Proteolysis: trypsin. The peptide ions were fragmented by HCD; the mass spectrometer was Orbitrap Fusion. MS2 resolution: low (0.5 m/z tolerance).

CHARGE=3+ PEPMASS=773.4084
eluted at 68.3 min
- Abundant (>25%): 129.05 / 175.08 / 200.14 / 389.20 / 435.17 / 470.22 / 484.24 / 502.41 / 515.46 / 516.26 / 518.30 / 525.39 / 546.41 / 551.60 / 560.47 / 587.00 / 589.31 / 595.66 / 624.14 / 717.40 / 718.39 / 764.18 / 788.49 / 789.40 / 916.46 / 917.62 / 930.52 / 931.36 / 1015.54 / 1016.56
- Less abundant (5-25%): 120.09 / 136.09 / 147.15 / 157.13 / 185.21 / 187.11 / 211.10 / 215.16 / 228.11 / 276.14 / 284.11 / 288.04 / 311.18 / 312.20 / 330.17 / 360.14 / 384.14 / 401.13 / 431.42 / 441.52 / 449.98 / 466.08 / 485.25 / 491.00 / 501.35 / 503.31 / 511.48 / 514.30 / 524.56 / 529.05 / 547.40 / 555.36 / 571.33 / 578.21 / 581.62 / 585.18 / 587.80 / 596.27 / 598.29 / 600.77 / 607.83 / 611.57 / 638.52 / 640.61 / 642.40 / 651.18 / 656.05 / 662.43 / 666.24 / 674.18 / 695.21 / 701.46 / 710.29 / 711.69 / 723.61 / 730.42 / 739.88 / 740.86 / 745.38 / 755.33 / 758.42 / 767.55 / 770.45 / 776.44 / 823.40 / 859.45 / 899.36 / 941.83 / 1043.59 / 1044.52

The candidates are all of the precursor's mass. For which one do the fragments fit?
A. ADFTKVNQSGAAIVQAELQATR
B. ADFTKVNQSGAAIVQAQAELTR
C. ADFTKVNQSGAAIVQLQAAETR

B (ADFTKVNQSGAAIVQAQAELTR).

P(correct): 0.99
Interpreted peaks: 175.08 is y1 | 276.14 is y2 | 389.20 is y3 | 518.30 is y4 | 589.31 is y5 | 717.40 is y6 | 788.49 is y7 | 916.46 is y8 | 1015.54 is y9 | 187.11 is b2 | 435.17 is b4 | 776.44 is b7 | 560.47 is b11²⁺ | 595.66 is b12²⁺ | 157.13 is y1-H2O | 571.33 is y5-H2O | 770.45 is y7-H2O | 587.00 is b12-H2O²⁺ | 662.43 is b6 or y19³⁺ | 120.09 is F immonium | 718.39 is y6 iso1 | 789.40 is y7 iso1 | 917.62 is y8 iso1 | 1016.56 is y9 iso1